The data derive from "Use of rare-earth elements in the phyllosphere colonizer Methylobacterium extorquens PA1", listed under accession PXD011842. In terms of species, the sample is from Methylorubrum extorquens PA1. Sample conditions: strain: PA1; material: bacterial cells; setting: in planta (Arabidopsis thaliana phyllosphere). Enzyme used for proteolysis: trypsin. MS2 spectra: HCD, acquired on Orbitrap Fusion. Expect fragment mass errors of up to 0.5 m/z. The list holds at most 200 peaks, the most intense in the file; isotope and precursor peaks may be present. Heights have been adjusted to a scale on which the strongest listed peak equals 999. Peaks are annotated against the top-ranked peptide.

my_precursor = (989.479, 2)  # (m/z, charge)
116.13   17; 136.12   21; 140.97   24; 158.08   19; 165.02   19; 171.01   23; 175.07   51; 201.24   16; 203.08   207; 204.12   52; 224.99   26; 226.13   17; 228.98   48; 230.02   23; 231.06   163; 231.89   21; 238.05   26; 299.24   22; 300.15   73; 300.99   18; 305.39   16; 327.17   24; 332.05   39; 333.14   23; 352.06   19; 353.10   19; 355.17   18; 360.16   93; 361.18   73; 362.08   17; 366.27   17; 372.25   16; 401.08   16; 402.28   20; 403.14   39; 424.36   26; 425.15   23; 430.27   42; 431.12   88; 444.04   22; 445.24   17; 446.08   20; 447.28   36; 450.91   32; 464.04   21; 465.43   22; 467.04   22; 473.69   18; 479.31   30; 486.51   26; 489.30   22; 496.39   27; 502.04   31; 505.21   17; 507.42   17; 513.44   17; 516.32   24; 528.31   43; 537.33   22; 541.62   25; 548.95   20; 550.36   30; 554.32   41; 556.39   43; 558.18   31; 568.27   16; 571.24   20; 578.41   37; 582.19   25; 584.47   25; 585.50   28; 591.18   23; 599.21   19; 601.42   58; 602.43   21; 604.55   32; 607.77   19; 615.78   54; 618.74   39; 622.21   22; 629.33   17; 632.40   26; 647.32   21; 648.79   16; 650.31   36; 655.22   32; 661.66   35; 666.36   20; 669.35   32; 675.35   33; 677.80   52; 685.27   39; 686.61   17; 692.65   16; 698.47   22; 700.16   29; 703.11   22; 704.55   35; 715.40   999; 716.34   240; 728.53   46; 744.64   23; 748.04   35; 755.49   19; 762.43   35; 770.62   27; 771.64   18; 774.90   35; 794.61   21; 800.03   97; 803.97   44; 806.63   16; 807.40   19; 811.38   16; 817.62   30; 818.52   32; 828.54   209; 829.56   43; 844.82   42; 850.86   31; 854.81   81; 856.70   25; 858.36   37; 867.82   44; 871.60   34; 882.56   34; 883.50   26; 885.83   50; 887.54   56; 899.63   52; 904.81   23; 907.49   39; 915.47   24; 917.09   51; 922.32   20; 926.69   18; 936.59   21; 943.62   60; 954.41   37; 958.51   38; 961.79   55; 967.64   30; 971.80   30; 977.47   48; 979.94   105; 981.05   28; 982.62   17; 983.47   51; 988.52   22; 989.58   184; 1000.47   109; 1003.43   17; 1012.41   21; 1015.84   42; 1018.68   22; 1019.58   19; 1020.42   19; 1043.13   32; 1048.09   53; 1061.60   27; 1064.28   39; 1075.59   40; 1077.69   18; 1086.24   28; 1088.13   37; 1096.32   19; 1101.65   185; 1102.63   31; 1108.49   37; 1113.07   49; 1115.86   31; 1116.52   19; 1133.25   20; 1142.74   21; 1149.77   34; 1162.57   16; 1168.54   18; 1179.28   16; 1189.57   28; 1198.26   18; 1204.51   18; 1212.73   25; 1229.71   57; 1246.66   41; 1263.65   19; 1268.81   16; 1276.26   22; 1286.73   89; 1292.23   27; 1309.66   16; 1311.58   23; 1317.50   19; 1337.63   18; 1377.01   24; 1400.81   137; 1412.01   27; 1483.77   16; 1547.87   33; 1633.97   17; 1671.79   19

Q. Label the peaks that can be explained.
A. 715.40 is y5, 716.34 is y5 M+1, 828.54 is y6, 203.08 is a2, 1101.65 is y9, 231.06 is b2, 1400.81 is y12, 1000.47 is y8, 360.16 is b3, 1286.73 is y11, 431.12 is b4, 1229.71 is y10, 899.63 is y7, 175.07 is y1, 829.56 is y6 M+1, 1246.66 is b12-NH3, 578.41 is b5, 675.35 is b6-NH3, 1547.87 is y13, 1102.63 is y9 M+1, 550.36 is a5, 1061.60 is b10-H2O, 489.30 is y3

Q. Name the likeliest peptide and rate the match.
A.
- MVEAFNGQTTALPEQWR - 99%

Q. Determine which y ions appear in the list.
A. y1, y3, y5, y6, y7, y8, y9, y10, y11, y12 and y13.